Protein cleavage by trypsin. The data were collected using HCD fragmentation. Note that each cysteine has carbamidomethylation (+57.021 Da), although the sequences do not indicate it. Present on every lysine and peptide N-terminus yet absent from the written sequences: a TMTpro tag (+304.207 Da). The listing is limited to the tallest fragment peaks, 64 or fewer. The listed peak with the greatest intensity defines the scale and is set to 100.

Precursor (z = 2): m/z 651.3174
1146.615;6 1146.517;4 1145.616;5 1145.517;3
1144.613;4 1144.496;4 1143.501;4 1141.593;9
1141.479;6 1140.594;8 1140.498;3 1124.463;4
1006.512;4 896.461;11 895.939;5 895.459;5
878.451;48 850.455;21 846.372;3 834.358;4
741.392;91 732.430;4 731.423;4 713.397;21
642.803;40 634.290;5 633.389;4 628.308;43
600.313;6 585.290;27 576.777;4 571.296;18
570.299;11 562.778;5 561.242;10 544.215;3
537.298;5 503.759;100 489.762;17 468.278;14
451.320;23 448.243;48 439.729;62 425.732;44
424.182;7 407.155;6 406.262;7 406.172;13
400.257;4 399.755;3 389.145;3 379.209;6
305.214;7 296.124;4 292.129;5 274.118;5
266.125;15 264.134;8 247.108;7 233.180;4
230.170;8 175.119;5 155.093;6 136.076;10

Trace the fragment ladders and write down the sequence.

Given a precursor m/z of 651.3174 and a charge of 2+, the neutral mass equals 1300.620 Da.

y series, C-terminal residue first, counted from water plus a proton (19.018):
y2 296.124: +277.106 = a gap that may be N + Y (this step gives no order)
y3 424.182: +128.058 = Q
y4 561.242: +137.060 = H
y6 834.358: +273.116 = a gap that may be C(+57.02) + L/I, or S + W (this step gives no order)
From the final y ion to the whole peptide (MH+): 467.27 = Y with the terminal +304.21

b series, reading in from the N-terminus, initial value a proton (1.007):
b1 468.278: +467.271 = Y with the terminal +304.21
b2 628.308: +160.030 = C(+57.02)
b3 741.392: +113.084 = L/I
b4 878.451: +137.059 = H
b5 1006.512: +128.061 = Q
From the last b ion to the whole peptide (MH+ - H2O): 277.10 = a gap that may be N + Y (this step gives no order)

Result: YCLHQ<gap 277.106>, incomplete where a mass is shown. Leu and Ile weigh the same, so both are written L.

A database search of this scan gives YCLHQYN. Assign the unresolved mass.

- YN: calculated 277.106, observed 277.106
Whole peptide: calculated 1300.619 Da, measured 1300.620.

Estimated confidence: near certain
Marked peaks:
136.076,imm Y
264.134,int QY-CO
266.125,int HQ
292.129,int QY
296.124,y2
305.214,tag ion
379.209,int LHQ
406.172,y3-H2O
407.155,y3-NH3
424.182,y3
439.729,b4^2
468.278,b1
503.759,b5^2
544.215,y4-NH3
561.242,y4
576.777,b6-NH3^2
585.290,b6^2
600.313,a2
628.308,b2
642.803,p-NH3^2
713.397,a3
741.392,b3
834.358,y6
850.455,a4
878.451,b4
1006.512,b5